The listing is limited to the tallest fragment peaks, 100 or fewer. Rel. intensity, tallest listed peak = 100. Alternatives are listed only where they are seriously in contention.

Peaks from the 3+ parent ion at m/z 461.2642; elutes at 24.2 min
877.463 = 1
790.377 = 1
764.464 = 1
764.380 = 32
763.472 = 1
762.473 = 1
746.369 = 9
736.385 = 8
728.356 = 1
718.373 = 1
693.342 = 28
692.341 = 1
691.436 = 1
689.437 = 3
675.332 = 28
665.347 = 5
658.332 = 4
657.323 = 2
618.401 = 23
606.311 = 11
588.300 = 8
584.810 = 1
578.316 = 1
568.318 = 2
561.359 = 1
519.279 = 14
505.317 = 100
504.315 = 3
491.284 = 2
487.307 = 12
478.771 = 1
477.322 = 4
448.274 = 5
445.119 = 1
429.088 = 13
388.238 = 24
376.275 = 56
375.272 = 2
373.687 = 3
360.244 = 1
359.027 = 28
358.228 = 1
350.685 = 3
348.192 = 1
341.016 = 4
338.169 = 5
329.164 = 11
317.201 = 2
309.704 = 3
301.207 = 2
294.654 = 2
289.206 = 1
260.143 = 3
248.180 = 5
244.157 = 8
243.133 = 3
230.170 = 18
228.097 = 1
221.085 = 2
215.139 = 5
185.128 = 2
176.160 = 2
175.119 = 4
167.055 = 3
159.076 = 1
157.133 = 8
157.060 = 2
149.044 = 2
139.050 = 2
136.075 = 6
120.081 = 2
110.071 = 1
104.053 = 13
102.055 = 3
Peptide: [+229.1629]-SAMSSAIEK[+229.1629] [99%]
Molecular formula: C53[13C]8H106N12[15N]2O19S
Share of listed intensity explained: 75%
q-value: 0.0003
From protein: OmpA-like domain-containing protein (DQK91_12675, A0A6P1ZG84)
Taxon: Oceanidesulfovibrio marinus
Observed mass: 1380.771 Da
Residues the ladder does not order: none
Explained peaks:
102.06 → E immonium
104.05 → M immonium
157.13 → internal AI-CO
159.08 → internal SA
185.13 → internal AI
215.14 → internal IE-CO
230.17 → intact tag
243.13 → internal IE
244.16 → y2-H2O++
289.21 → a1+
309.70 → y3++
317.20 → b1+
360.24 → a2+
376.28 → y1+
388.24 → b2+
487.31 → y2-H2O+
491.28 → a3+
505.32 → y2+
519.28 → b3+
578.32 → a4+
588.30 → b4-H2O+
606.31 → b4+
618.40 → y3+
665.35 → a5+
675.33 → b5-H2O+
689.44 → y4+
693.34 → b5+
736.39 → a6+
746.37 → b6-H2O+
764.38 → b6+
877.46 → b7+

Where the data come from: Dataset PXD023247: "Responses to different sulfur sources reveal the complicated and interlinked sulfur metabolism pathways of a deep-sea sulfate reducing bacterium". The biological source of the sample is Oceanidesulfovibrio marinus. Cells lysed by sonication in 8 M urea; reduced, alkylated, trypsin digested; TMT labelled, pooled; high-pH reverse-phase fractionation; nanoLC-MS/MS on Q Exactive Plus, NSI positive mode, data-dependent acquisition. Experimental condition: run type: fraction series; strain: CS1; material: cells. Proteins were proteolysed with trypsin. Acquired on Q Exactive Plus with HCD.